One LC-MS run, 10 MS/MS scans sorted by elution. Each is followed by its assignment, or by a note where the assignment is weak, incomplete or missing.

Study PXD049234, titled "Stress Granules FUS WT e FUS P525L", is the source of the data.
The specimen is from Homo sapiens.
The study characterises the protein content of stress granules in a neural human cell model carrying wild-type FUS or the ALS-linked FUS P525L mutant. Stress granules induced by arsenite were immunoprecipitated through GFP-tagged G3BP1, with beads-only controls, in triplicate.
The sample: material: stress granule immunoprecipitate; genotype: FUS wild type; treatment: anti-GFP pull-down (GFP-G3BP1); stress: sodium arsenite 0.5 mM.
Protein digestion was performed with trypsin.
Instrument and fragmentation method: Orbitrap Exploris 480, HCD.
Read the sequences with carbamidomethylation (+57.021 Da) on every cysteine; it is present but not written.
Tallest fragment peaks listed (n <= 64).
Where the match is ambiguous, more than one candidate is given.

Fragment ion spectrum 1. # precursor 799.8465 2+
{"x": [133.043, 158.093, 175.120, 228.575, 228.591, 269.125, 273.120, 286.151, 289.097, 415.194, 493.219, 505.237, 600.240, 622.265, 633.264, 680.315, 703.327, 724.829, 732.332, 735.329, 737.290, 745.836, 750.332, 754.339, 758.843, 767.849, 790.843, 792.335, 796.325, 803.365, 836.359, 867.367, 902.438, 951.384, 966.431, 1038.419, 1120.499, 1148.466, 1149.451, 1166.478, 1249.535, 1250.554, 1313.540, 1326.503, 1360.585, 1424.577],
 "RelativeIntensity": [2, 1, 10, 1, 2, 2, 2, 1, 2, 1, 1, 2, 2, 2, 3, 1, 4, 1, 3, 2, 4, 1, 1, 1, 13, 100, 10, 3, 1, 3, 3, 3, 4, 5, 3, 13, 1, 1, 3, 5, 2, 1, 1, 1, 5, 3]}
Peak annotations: none
Top hit: not identified
Neutral mass: 1597.678 Da

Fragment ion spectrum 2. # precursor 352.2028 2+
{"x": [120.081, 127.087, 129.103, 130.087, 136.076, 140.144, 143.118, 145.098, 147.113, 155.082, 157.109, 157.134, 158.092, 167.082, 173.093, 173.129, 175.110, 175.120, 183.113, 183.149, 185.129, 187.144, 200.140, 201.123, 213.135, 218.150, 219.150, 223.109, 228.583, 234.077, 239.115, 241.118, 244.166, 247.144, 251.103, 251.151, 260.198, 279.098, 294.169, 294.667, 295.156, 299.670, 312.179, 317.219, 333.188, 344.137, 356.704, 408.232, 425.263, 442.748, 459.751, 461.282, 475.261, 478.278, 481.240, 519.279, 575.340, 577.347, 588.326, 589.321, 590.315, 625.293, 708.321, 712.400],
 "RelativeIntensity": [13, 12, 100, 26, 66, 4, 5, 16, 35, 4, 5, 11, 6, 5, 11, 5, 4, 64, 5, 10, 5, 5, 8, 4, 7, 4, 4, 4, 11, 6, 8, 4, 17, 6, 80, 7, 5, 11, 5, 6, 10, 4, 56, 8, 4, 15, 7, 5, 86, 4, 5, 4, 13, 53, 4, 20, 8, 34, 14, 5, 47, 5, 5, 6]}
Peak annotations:
147.113 → y_1 +K
260.198 → y_2 +L
317.219 → y_3 +G
519.279 → y_5 +SD
590.315 → y_6 +A
185.129 → b_2 +IA
129.103 → y_1-H2O
130.087 → y_1-NH3
157.134 → a_2
244.166 → a_3
Top hit: IASDGLK [fair]
Neutral mass: 702.391 Da

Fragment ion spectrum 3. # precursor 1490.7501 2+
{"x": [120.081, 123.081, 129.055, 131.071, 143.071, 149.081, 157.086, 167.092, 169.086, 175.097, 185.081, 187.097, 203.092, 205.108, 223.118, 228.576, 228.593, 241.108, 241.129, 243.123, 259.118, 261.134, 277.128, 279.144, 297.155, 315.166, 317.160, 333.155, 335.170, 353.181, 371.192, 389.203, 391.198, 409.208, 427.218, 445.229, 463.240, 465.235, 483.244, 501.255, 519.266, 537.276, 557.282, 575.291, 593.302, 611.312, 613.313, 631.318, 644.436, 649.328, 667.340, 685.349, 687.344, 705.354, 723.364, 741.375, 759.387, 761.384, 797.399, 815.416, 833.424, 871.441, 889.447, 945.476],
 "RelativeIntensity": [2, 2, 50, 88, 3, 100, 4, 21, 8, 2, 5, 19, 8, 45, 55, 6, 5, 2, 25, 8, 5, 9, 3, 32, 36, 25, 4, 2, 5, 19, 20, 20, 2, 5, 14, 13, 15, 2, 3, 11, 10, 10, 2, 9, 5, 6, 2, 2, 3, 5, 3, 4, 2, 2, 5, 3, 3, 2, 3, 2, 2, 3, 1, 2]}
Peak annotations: none
Top hit: not identified
Neutral mass: 2979.486 Da

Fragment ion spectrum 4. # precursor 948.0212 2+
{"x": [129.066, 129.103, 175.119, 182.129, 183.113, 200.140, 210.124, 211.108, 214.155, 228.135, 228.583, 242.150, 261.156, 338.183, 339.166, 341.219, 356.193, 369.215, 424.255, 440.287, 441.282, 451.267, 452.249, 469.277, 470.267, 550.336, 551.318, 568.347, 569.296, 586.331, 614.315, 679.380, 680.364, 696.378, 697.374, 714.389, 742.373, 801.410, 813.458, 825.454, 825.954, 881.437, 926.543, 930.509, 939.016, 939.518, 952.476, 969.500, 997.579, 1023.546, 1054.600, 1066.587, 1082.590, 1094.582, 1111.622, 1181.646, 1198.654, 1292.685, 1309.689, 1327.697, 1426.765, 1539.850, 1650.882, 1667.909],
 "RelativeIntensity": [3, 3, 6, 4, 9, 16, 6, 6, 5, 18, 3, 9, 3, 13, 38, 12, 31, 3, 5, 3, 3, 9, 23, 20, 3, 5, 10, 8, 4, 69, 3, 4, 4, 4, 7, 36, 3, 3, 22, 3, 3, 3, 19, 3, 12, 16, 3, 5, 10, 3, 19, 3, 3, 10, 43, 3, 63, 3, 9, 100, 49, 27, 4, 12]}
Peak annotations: none
Top hit: no confident match
Neutral mass: 1894.028 Da

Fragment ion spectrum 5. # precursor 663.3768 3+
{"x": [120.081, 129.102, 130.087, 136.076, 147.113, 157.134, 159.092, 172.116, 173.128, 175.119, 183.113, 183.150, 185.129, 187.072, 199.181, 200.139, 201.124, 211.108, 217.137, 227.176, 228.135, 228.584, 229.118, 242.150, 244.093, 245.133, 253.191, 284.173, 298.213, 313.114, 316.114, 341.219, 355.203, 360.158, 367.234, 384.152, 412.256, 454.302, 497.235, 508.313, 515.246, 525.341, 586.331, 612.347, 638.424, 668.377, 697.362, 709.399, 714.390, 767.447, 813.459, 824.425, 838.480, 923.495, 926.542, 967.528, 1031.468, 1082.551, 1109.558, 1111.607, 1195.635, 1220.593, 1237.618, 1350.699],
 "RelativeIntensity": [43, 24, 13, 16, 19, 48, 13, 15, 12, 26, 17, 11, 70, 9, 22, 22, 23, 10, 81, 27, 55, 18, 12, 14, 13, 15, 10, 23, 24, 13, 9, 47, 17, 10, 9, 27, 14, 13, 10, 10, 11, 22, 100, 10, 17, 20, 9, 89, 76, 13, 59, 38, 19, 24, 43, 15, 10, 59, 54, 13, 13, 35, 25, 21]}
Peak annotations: none
Top hit: unknown
Neutral mass: 1987.109 Da

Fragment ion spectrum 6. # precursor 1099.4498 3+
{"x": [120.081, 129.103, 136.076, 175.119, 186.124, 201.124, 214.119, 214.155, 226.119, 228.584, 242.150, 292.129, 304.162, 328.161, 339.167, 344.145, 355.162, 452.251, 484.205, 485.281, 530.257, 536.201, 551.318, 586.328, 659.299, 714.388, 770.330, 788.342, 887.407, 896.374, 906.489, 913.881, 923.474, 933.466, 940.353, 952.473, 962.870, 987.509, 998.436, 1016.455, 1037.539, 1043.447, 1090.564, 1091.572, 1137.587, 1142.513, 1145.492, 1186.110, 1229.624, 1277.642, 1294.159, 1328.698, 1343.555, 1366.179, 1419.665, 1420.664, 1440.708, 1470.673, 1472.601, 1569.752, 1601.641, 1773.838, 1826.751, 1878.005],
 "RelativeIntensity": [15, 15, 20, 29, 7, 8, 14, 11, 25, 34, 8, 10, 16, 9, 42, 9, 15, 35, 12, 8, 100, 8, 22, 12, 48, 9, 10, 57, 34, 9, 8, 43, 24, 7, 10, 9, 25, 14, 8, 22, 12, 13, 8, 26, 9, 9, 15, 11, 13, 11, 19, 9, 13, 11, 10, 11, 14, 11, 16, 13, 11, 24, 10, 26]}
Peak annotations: none
Top hit: none found
Neutral mass: 3295.328 Da

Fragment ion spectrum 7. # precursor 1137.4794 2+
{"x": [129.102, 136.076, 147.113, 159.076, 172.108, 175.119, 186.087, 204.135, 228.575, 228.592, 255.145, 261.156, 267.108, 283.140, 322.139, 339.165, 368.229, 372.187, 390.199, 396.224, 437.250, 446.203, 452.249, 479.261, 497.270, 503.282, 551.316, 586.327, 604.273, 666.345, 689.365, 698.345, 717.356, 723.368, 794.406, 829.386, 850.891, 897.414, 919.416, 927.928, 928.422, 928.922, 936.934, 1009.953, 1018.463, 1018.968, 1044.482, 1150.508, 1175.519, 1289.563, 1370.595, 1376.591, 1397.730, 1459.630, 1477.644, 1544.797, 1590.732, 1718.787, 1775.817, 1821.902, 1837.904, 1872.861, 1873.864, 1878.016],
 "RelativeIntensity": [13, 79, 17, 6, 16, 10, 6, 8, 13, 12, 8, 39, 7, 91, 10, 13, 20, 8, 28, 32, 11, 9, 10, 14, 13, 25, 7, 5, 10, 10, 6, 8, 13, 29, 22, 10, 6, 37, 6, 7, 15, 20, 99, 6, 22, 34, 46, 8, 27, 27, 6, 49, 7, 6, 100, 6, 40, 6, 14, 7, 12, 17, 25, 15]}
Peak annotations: none
Top hit: none found
Neutral mass: 2272.944 Da

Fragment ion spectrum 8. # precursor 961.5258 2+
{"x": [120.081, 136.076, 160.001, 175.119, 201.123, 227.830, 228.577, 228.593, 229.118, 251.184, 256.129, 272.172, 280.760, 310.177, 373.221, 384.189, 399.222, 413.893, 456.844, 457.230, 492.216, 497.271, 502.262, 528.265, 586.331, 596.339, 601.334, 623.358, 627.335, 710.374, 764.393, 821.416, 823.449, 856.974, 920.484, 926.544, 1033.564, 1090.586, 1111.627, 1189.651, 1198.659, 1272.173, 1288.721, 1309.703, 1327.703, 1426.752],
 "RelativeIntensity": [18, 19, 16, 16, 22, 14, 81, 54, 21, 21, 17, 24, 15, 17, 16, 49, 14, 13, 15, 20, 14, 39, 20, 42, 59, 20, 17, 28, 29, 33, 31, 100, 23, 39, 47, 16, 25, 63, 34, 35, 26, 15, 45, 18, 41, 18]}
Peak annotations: none
Top hit: not identified
Neutral mass: 1921.037 Da

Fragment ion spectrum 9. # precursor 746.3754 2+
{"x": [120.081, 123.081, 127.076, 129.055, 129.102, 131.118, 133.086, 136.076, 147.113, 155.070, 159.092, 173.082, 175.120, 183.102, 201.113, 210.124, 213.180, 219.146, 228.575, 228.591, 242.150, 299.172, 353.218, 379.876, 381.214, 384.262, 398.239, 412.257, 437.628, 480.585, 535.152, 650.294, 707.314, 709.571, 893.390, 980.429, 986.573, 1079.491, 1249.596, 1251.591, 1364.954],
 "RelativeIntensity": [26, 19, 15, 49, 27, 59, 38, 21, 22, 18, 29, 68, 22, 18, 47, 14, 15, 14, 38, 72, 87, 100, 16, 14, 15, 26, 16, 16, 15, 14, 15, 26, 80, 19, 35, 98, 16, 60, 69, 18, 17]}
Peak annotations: none
Top hit: unknown
Neutral mass: 1490.736 Da

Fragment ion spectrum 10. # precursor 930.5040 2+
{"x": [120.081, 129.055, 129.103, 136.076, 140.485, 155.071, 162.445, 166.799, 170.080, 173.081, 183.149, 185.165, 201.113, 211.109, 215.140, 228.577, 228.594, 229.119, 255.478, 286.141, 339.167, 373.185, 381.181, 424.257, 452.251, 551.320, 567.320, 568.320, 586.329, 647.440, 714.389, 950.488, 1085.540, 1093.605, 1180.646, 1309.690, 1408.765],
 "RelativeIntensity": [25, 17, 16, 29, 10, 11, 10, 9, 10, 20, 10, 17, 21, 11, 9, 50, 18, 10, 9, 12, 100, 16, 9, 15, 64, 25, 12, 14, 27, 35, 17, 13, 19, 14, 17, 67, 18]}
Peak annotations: none
Top hit: not identified
Neutral mass: 1858.993 Da